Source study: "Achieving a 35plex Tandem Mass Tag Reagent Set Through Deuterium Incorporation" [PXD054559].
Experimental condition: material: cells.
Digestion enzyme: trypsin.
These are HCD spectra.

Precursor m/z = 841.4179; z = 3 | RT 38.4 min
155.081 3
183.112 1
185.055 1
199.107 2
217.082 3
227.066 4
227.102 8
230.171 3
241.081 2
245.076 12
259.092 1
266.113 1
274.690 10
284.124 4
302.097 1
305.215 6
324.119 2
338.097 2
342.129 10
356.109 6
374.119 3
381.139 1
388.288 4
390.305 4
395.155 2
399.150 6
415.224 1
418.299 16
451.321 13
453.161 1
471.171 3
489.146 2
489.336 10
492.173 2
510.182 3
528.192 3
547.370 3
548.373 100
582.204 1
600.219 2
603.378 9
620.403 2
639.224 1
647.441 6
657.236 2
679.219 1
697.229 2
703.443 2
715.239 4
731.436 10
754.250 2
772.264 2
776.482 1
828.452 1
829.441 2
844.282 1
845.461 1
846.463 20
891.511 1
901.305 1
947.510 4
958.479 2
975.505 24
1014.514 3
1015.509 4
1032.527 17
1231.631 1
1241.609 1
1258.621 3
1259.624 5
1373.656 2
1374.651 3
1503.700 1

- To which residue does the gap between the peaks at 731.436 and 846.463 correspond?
  That is a gap of 115.027, so it matches aspartate (D) (residue mass 115.027).

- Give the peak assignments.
  y1 +K(tmtpro)	451.321
y2 +P	548.373
y2²⁺	274.690
y3 +V	647.441
y4 +E	776.482
y5 +D	891.511
b1 +(tmtpro)-L	418.299
b2 +A	489.336
b3 +N	603.378
b4 +Q	731.436
b5 +D	846.463
b6 +E	975.505
b7 +G	1032.527
b9 +PE	1258.621
b10 +D	1373.656
b5-H2O	828.452
b5-NH3	829.441
b6-NH3	958.479
b7-H2O	1014.514
b7-NH3	1015.509
a1	390.305
a4	703.443
a6	947.510
GP internal	155.081
PE-CO internal	199.107
DE-CO internal	217.082
DE-H2O internal	227.066
PE internal	227.102
EE-H2O internal	241.081
DE internal	245.076
EE internal	259.092
EGP-H2O internal	266.113
EGP internal	284.124
DEG internal	302.097
PED-H2O internal	324.119
PED internal	342.129
EDE-H2O internal	356.109
EDE internal	374.119
DEGP internal	399.150
PEDE internal	471.171
DEED internal	489.146
PEDEE internal	600.219
PEDEED internal	715.239
whole tag	305.215
b9+i	1259.624

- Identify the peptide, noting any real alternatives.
  (tmtpro)-LANQDEGPEDEEDEVPK(tmtpro)
Assignment confidence: 99%
Alternative assignments: nothing close

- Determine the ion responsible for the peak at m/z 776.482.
  m/z 776.482 is y4: the last 4 residues (EVPK), charge 1+.

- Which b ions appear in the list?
  b1, b2, b3, b4, b5, b6, b7, b9 and b10.